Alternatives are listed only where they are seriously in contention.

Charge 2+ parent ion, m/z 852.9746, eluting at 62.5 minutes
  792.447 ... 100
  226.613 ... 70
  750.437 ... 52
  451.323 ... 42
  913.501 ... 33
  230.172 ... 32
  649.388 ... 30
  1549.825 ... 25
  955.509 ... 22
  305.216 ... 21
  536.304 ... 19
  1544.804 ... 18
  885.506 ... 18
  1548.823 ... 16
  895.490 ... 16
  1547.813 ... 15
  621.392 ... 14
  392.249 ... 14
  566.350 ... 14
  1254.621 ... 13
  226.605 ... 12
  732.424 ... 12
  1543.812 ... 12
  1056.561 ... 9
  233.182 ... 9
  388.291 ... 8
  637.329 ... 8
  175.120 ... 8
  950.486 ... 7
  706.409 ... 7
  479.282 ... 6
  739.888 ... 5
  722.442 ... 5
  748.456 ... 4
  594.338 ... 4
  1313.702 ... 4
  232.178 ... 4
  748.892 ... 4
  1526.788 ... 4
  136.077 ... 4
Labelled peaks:
451.32  y1 +K[TMTpro]
566.35  y2 +D
792.45  y4 +PE
955.51  y5 +Y
1056.56  y6 +T
1313.70  y9 +SGL
392.25  b1 +[TMTpro]-S
479.28  b2 +S
536.30  b3 +G
649.39  b4 +L
750.44  b5 +T
913.50  b6 +Y
1254.62  b9 +PED
732.42  b5-H2O
895.49  b6-H2O
621.39  a4
722.44  a5
885.51  a6
136.08  imm Y
305.22  tag ion
Ranked matches:
  [TMTpro]-SSGLTYPEDK[TMTpro] | high
Backbone bonds with an ion: 8 of 9 | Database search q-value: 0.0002 | Precursor neutral mass: 1703.935 Da

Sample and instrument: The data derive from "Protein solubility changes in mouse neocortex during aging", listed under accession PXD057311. Taxonomy: Mus musculus. Sample conditions: run type: fraction series; material: neocortex; fraction: basic pH fraction 64. The proteins were cleaved with trypsin. The instrument in this experiment was Orbitrap Exploris 480; ions were fragmented by HCD.